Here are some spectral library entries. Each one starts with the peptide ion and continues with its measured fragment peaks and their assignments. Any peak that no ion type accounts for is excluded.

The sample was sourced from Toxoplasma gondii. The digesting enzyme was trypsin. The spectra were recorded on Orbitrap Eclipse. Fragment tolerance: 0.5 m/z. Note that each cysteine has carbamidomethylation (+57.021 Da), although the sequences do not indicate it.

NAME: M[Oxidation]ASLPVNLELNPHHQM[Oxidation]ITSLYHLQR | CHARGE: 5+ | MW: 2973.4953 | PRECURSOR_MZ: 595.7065
120.1/58 a1 | 136.1/64 immonium Y | 219.1/44 b2 | 419.2/50 b4 | 553.4/61 y4
631.4/90 y15+++ | 716.5/68 y5 | 729.5/64 b7 | 772.2/82 y12++ | 840.5/45 y13++
889.2/100 y14++ | 916.7/60 y7
Confidence in the match: almost certain